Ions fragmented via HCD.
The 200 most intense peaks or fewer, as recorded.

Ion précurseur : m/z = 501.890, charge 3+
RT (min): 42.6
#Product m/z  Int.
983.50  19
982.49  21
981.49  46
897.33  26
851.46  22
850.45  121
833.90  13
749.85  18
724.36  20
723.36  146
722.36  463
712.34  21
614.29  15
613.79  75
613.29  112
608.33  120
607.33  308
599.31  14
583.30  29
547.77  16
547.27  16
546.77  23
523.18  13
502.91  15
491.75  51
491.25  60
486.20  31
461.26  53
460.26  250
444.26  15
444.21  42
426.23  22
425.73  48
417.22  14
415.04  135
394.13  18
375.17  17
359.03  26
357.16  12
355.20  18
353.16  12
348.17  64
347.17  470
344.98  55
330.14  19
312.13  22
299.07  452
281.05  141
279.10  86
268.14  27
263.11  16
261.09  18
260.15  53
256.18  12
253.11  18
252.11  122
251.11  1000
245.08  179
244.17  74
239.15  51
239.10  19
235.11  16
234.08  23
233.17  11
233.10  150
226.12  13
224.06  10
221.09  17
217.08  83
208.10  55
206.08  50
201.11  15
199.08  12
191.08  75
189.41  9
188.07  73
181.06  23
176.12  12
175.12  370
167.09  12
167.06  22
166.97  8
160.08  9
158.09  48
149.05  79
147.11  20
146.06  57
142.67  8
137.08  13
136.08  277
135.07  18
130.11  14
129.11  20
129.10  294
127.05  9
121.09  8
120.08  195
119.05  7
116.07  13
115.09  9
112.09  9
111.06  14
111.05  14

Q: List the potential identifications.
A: N[+0.9840]YDEMKDFIGDR
Confidence: firm

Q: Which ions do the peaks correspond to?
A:
imm R-NH3 112.09
imm F 120.08
imm F 13C 121.09
imm Y 136.08
imm Y 13C 137.08
y1-NH3+ 158.09
y1+ 175.12
y1+ 13C 176.12
internal-DE-CO 217.08
internal-DF-CO 235.11
internal-DE 245.08
a2+ 251.11
a2+ 13C 252.11
a2+ 13C2 253.11
internal-MK 260.15
b2-H2O+ 261.09
internal-DF 263.11
b2+ 279.10
y3-NH3+ 330.14
y3+ 347.17
y3+ 13C 348.17
internal-MKD 375.17
b3+ 394.13
y7++ 425.73
y7++ 13C 426.23
y4+ 460.26
y4+ 13C 461.26
y8++ 491.25
y8++ 13C 491.75
y9-H2O++ 546.77
y9-H2O++ 13C 547.27
y9-H2O++ 13C2 547.77
y5+ 607.33
y5+ 13C 608.33
y10++ 613.29
y10++ 13C 613.79
y10++ 13C2 614.29
y6+ 722.36
y6+ 13C 723.36
y6+ 13C2 724.36
y7+ 850.45
y7+ 13C 851.46
b7+ 897.33
y8+ 981.49
y8+ 13C 982.49
y8+ 13C2 983.50

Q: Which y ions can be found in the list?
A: y1, y3, y4, y5, y6, y7, y8 and y10.